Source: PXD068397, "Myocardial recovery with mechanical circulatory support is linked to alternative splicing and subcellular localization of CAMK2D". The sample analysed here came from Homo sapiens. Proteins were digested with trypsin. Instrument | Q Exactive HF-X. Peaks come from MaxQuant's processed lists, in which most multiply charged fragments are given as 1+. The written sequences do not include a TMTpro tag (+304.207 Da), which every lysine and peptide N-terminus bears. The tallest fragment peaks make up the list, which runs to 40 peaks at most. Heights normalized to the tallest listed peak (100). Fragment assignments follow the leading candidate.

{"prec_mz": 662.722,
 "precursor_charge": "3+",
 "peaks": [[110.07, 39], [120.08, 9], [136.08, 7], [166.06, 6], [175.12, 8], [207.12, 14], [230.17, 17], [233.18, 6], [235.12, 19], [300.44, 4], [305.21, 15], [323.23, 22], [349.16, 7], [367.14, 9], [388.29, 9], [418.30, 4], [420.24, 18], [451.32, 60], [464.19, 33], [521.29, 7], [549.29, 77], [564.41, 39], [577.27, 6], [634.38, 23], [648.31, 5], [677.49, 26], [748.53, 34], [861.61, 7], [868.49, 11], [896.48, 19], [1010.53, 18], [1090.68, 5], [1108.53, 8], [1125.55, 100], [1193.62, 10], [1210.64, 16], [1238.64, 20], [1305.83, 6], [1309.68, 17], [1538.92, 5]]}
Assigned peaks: y1 = 451.32, y2 = 564.41, y3 = 677.49, y4 = 748.53, y5 = 861.61, y7 = 1090.68, b1 = 420.24, b2 = 549.29, b5 = 896.48, b6 = 1010.53, b7 = 1125.55, b8 = 1238.64, b9 = 1309.68, b7-NH3 = 1108.53, a2 = 521.29, a3 = 634.38, a5 = 868.49, a8 = 1210.64, PH-CO internal = 207.12, PH internal = 235.12, PHN internal = 349.16, HND internal = 367.14, PHND internal = 464.19, PHNDI internal = 577.27, PHNDIA internal = 648.31, immonium H = 110.07, whole tag = 305.21
Call: DEIPHNDIALLK (0.99)
Modified residues: only the fixed ones
Formula: C77[13C]14H150N18[15N]4O26
Monoisotopic mass: 1985.1443 Da
Intensity explained: 85%
Protein match: Factor VII-activating protease (HABP2, Q14520)
Location: 405-416
Protein's organism: Homo sapiens
Measured neutral mass: 1985.144 Da
Residues the ladder does not order: I3-H5